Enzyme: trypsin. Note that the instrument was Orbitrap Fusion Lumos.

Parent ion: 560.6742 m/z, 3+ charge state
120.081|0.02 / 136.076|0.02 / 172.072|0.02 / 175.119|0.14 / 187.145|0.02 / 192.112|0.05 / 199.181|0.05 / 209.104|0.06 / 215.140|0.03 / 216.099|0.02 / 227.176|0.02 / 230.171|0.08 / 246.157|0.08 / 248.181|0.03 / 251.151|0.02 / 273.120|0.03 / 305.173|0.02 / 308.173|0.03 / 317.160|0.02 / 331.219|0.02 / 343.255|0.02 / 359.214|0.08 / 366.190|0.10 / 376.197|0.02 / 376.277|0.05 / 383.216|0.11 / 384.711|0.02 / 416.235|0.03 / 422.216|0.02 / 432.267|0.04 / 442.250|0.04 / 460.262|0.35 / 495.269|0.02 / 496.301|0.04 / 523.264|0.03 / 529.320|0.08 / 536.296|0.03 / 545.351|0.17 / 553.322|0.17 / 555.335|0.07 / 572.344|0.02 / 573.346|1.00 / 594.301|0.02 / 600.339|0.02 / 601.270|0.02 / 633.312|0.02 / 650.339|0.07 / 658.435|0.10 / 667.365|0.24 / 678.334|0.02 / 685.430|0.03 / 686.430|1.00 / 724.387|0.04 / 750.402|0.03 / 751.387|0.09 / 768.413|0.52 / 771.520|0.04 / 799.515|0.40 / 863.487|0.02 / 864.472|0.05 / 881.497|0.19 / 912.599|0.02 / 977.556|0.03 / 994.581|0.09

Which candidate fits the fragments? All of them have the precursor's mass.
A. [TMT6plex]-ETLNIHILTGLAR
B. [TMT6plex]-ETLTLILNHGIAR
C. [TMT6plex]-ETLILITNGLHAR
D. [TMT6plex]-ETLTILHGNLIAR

Chosen: C ([TMT6plex]-ETLILITNGLHAR).

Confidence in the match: very high
What each peak is:
m/z 175.119: y1
m/z 246.157: y2
m/z 383.216: y3
m/z 192.112: y3^2+
m/z 496.301: y4
m/z 553.322: y5
m/z 667.365: y6
m/z 768.413: y7
m/z 384.711: y7^2+
m/z 881.497: y8
m/z 994.581: y9
m/z 359.214: b1
m/z 460.262: b2
m/z 573.346: b3
m/z 686.430: b4
m/z 799.515: b5
m/z 912.599: b6
m/z 366.190: y3-17
m/z 536.296: y5-17
m/z 650.339: y6-17
m/z 750.402: y7-18
m/z 751.387: y7-17
m/z 376.197: y7-17^2+
m/z 863.487: y8-18
m/z 864.472: y8-17
m/z 977.556: y9-17
m/z 442.250: b2-18
m/z 555.335: b3-18
m/z 331.219: a1
m/z 432.267: a2
m/z 545.351: a3
m/z 658.435: a4
m/z 771.520: a5
m/z 172.072: internal-NG
m/z 187.145: internal-TL-28
m/z 199.181: internal-LI-28
m/z 209.104: internal-HA
m/z 215.140: internal-TL
m/z 216.099: internal-TN
m/z 227.176: internal-LI
m/z 251.151: internal-LH
m/z 273.120: internal-TNG
m/z 308.173: internal-GLH
m/z 422.216: internal-NGLH
m/z 230.171: whole tag